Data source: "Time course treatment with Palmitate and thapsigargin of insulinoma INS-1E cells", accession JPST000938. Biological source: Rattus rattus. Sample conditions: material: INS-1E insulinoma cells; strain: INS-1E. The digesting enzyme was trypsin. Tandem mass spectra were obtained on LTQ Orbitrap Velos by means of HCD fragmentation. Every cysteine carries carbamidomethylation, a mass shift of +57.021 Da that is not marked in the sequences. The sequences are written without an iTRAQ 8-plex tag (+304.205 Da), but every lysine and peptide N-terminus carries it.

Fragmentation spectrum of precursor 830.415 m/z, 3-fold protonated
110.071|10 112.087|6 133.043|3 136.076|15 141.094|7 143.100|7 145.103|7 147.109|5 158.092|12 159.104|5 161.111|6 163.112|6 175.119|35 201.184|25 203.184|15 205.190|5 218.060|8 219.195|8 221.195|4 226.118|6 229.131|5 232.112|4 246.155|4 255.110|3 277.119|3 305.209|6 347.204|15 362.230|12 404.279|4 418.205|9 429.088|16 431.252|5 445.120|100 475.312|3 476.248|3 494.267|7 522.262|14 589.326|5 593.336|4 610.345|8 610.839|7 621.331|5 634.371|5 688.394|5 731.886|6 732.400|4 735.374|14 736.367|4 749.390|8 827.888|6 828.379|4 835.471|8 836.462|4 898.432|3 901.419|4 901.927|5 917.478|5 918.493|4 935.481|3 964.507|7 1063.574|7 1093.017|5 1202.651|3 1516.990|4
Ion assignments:
y1: 175.12
y2: 246.16
y3: 347.20
y4: 476.25
y5: 589.33
y6: 688.39
y7: 835.47
y8: 964.51
y9: 1063.57
y10^2: 610.35
y13^2: 731.89
b1: 362.23
b2: 522.26
b3: 621.33
b4: 735.37
b5: 898.43
b12^2: 827.89
b13^2: 901.42
y1-NH3: 158.09
y2-NH3: 229.13
y10-NH3: 1202.65
a2: 494.27
a3: 593.34
imm. R-NH3: 112.09
imm. C(cam): 133.04
imm. Y: 136.08
tag ion: 305.21
y10^2+i: 610.84
y13^2+i: 732.40
b4+i: 736.37
b12^2+i: 828.38
y7+i: 836.46
b13^2+i: 901.93
Proposed peptides:
- GCVNYEGADRVEFVIETAR (almost certain, 99%)
PTMs: only the fixed ones
Bond coverage: 16 of 18
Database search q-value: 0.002
Precursor neutral mass: 2488.223 Da
Order not shown by the fragments: G7-D9